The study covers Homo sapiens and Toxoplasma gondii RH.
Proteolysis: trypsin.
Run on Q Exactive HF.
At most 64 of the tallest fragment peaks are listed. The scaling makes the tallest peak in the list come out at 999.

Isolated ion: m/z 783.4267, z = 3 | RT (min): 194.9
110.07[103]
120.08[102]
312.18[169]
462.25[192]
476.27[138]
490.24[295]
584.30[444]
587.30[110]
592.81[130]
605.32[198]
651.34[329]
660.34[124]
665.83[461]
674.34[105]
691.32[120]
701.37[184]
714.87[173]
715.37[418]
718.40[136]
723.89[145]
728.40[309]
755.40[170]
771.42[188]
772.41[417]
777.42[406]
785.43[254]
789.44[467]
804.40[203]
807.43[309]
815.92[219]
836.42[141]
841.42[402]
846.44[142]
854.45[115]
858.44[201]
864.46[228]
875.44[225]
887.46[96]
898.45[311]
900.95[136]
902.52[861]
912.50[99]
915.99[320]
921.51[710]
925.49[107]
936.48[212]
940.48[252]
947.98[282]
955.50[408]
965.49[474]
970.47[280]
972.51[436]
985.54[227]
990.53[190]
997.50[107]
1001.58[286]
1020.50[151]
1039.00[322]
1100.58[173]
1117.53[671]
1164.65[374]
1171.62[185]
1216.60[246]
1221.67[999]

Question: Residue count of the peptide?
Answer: 21 residues.

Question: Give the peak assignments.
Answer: y4 = 476.27; y5 +E = 605.32; y6 +L = 718.40; y7 +A = 789.44; y8 +L = 902.52; y9 +V = 1001.58; y10 +Y = 1164.65; y11 +G = 1221.67; y17++ = 921.51; b9 = 990.53; b11++ +HG = 592.81; b12++ +Y = 674.34; b13++ +V = 723.89; b15++ +LA = 815.92; y6-NH3 = 701.37; y7-H2O = 771.42; y16-NH3++ = 864.46; y17-H2O++ = 912.50; b4-NH3 = 490.24; b5-NH3 = 587.30; b7-H2O = 772.41; b9-H2O = 972.51; b11-NH3++ = 584.30; b12-NH3++ = 665.83; b13-H2O++ = 714.87; b13-NH3++ = 715.37; b15-NH3++ = 807.43; precursor-H2O+++ = 777.42; immonium H = 110.07

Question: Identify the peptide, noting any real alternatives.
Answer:
1. QQLHPSVISHGYVLALEDTLK: near certain, 99%

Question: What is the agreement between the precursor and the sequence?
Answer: Error +2.0 ppm vs. calculated m/z 783.4251.

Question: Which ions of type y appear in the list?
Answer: y4, y5, y6, y7, y8, y9, y10, y11 and y17.